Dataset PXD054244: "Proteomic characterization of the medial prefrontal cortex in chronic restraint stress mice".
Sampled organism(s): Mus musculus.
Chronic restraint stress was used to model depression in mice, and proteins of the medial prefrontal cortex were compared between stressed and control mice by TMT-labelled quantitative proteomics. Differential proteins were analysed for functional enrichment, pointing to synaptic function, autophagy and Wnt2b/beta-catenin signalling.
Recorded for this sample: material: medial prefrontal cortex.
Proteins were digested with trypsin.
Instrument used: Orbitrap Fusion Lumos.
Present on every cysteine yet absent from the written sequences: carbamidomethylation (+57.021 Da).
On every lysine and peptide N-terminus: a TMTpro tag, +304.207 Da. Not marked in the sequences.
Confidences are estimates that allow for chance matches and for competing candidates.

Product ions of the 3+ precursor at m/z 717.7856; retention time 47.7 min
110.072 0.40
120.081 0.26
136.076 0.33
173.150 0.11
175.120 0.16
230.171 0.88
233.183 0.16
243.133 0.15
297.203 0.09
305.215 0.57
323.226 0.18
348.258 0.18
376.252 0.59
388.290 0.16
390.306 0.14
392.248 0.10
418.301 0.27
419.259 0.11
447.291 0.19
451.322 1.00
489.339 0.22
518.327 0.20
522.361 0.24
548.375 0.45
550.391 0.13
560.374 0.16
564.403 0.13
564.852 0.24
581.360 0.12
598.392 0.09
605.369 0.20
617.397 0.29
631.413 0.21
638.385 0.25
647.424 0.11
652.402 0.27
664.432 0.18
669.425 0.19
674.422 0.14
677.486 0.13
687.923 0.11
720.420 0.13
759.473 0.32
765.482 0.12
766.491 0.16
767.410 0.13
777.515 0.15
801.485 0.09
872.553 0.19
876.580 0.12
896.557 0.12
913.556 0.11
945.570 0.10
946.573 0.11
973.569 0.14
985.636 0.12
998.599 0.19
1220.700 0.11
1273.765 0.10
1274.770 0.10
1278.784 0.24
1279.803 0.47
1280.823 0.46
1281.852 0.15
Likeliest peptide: LYKDFVLNVK
Probability: 99%
Modifications: only the fixed ones
Calculated mass: 2150.3285 Da
Error: +3.0 ppm
From protein: Metabotropic glutamate receptor 2 (Grm2, Q14BI2)
Protein positions: 418-427
Taxon: Mus musculus
Peak assignments:
ion	m/z
Imm-F	120.081
Imm-Y	136.076
whole tag	305.215
a1	390.306
b1	418.301
y1	451.322
y2	550.391
b4++	564.852
b2	581.360
b5++	638.385
y3	664.432
b6++	687.923
y4	777.515
b8++	801.485
y5	876.580
Probably co-isolated: AALAQLLK [z=2] - b2 447.291, b3 560.374, y2 564.403, b4 631.413, y3 677.486, b5 759.473, b6 872.553, b7 985.636